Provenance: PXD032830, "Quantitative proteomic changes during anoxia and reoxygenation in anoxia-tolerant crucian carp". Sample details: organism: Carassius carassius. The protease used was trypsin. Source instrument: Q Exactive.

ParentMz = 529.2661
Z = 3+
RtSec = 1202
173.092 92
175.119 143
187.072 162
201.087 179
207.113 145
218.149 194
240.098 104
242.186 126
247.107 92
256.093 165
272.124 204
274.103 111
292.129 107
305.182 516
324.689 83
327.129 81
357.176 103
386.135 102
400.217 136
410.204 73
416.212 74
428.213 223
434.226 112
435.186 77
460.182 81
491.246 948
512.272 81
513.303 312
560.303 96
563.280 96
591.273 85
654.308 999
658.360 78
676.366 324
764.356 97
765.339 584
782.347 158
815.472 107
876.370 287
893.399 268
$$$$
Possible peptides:
1) LKAEAYQQYGESAK (0.99)
Modified residues: none | Elemental formula: C70H108N18O24 | Calculated mass: 1584.7784 Da | Explained intensity: 73% | Bond coverage: 8 of 13 | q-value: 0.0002 | Observed mass: 1584.776 Da
Peak identities:
int AE-28: 173.092
int GE: 187.072
int AE: 201.087
y2: 218.149
b2: 242.186
int GES-18: 256.093
int AEA: 272.124
int GES: 274.103
int YQ: 292.129
y3: 305.182
int KAEA: 400.217
y4-18: 416.212
y4: 434.226
int AEAY: 435.186
y5: 491.246
b5: 513.303
y6: 654.308
b6-18: 658.360
b6: 676.366
y7-18: 764.356
y7-17: 765.339
y8-17: 893.399